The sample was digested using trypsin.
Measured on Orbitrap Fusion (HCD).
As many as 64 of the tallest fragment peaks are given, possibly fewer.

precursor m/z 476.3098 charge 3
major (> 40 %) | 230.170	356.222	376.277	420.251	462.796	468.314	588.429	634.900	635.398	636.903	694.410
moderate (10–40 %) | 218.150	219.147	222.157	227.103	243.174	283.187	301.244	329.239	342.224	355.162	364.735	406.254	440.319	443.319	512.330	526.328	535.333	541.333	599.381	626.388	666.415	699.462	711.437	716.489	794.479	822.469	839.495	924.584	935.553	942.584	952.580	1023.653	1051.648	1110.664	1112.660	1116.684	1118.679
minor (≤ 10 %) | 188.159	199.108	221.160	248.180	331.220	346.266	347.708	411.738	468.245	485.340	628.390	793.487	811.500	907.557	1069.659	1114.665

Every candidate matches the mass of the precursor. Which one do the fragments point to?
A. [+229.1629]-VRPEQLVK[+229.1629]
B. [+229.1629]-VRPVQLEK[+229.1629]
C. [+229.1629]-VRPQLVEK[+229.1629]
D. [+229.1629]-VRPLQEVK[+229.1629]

[+229.1629]-VRPEQLVK[+229.1629], labeled A. Matches (b and y ions) = 14 for A, 7 for B, 7 for C and 8 for D.

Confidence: 0.99
Peaks accounted for: 199.108 internal PE-CO | 227.103 internal PE | 230.170 intact tag | 243.174 b2++ | 283.187 b3-NH3++ | 301.244 a1 | 329.239 b1 | 347.708 b4-NH3++ | 355.162 internal PEQ | 356.222 b4++ | 376.277 y1 | 411.738 b5-NH3++ | 420.251 b5++ | 468.245 internal PEQL | 468.314 b2-NH3 | 485.340 b2 | 526.328 b7++ | 541.333 y7-NH3++ | 588.429 y3 | 694.410 b4-NH3 | 699.462 y4-NH3 | 711.437 b4 | 716.489 y4 | 811.500 a5 | 822.469 b5-NH3 | 839.495 b5 | 924.584 a6 | 935.553 b6-NH3 | 942.584 y6 | 952.580 b6 | 1023.653 a7 | 1051.648 b7